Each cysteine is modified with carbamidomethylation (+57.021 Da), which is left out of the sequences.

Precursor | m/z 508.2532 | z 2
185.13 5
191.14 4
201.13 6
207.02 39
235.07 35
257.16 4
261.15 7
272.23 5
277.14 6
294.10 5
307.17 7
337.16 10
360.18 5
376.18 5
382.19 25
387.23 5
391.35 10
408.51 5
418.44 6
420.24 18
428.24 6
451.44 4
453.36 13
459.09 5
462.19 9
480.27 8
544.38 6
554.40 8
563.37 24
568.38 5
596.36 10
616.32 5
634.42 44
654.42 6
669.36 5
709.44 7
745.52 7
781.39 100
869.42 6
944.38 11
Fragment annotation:
307.17: y2+
420.24: y3+
563.37: y4+
634.42: y5+
781.39: y6+
391.35: y6++
944.38: y7+
235.07: b2+
382.19: b3+
453.36: b4+
596.36: b5+
709.44: b6+
869.42: b7+
616.32: y5-H2O+
207.02: a2+
568.38: a5+
Top candidate: AYFAE[+14.0157]LCK
Confidence: 0.90
Modifications: methylation on E5
Molecular formula: C47H70N10O13S
Monoisotopic mass: 1014.4845 Da
Precursor error: +7.3 ppm
Bond coverage: 7 of 7
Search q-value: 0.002
Order taken from the database: none

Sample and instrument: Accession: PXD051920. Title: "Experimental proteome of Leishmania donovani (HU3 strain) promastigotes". The biological material was derived from Leishmania donovani. Conditions of this sample: strain: HU3; material: promastigote cells; time: mid-logarithmic growth phase; medium: RPMI with 10% fetal bovine serum and hemin. Digestion was done with trypsin. The spectra were recorded on LTQ Orbitrap Velos. The fragment scans are low resolution (about ±0.5 m/z).